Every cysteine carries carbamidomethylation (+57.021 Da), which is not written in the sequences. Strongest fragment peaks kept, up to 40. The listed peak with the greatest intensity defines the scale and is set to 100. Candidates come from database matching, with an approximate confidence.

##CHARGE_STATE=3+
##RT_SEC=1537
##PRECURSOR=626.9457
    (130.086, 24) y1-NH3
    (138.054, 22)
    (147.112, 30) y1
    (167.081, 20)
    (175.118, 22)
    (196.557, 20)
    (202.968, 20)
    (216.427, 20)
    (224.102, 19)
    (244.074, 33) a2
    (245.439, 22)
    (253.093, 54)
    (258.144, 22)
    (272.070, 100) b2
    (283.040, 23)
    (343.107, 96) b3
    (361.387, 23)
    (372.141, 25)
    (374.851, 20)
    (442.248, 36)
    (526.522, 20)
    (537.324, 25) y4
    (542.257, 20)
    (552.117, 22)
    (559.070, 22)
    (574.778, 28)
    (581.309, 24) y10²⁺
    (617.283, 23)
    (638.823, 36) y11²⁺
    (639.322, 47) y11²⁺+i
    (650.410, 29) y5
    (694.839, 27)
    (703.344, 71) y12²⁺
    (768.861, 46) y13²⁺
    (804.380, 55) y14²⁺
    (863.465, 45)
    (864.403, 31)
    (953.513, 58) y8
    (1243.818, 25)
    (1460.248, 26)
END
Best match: [Gln->pyro-Glu]-QCAMEDAHSSELHRPK, high
Molecular formula: C76H119N25O27S2
Monoisotopic mass: 1877.8149 Da
Intensity explained: 51%
Bonds covered: 9 of 15
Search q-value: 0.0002
Source protein: Ubiquitin-like modifier-activating enzyme 5 (UBA5, A0A671VZY5)
Protein positions: 25-40
Taxon: Sparus aurata
Observed mass: 1877.815 Da
Stretches of unproven order: Q1-C2, A7-H8, S9-E11, H13-P15

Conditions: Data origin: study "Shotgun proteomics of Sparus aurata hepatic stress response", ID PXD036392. Taxon: Sparus aurata. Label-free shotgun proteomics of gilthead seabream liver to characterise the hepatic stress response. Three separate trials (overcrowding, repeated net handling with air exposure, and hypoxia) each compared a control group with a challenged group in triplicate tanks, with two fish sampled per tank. Sample details: material: liver; trial: net handling; time: 45 days. Protein digestion was performed with trypsin. Note that the instrument was Q Exactive.